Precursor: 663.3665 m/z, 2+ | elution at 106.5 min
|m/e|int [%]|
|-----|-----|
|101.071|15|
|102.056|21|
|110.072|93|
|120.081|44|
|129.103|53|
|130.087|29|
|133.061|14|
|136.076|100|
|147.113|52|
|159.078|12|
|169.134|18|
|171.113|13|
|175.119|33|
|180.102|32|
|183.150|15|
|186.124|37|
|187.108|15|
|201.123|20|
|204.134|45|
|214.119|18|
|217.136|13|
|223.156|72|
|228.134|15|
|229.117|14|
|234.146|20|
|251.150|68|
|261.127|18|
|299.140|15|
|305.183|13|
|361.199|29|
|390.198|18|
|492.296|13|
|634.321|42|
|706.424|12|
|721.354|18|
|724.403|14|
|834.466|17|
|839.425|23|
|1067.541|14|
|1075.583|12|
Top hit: HLQLLSPFGEGK
How sure: 99%
PTMs: none; Chemical formula: C61H96N16O17; Theoretical neutral mass: 1324.7139 Da; Mass error: +3.4 ppm; Backbone bonds with an ion: 7 of 11; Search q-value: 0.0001; Order not fixed by the main ion series: H1-L2, Q3-L4, P7-F8, G9-E10
Annotation: 147.113 y1, 204.134 y2, 390.198 y4, 634.321 y6, 721.354 y7, 1075.583 y10, 251.150 b2, 492.296 b4, 129.103 y1-H2O, 130.087 y1-NH3, 186.124 y2-H2O, 187.108 y2-NH3, 361.199 b3-H2O, 223.156 a2, 201.123 int LS, 101.071 Q immonium, 102.056 E immonium, 110.072 H immonium, 120.081 F immonium

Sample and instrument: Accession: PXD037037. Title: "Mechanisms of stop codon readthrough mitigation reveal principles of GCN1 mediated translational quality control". The study's record names Caenorhabditis elegans and Homo sapiens. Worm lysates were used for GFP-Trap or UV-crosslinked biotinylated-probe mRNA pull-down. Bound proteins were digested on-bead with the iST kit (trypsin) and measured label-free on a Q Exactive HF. Proteins were proteolysed with trypsin. For these measurements the instrument was Q Exactive HF and fragmentation was done by HCD.